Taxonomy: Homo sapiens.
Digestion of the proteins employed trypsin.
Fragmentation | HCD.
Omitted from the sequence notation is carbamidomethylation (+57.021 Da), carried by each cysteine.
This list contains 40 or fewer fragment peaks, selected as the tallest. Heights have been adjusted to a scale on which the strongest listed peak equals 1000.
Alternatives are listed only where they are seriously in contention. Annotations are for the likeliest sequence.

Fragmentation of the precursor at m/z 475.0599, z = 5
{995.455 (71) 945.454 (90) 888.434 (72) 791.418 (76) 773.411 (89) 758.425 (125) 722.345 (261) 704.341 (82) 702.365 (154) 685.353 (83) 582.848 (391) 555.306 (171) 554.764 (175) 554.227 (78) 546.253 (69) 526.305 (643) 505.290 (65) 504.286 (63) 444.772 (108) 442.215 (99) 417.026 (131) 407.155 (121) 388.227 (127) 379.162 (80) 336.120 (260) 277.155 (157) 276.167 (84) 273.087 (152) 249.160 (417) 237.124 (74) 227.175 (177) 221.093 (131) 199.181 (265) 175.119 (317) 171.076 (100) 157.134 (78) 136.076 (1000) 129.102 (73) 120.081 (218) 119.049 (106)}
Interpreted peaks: 175.119 [y1 +R] | 444.772 [y7++] | 526.305 [y8++ +Y] | 582.848 [y9++ +L] | 221.093 [b2 +YG] | 336.120 [b3 +D] | 407.155 [b4 +A] | 554.227 [b5 +F] | 554.764 [b10++] | 758.425 [y6-NH3] | 546.253 [b10-NH3++] | 379.162 [a4] | 249.160 [int(LY-CO)] | 277.155 [int(LY)] | 442.215 [int(RGNN)] | 120.081 [imm. F] | 136.076 [imm. Y]
Shortlist:
1. YGDAFIRGNNVLYISTQKRR (confidence 0.99)
Monoisotopic mass: 2370.2557 Da | Explained intensity: 62% | Protein's organism: Homo sapiens | Order not fixed by the main ion series: Y1-G2, I6-N10, I14-R19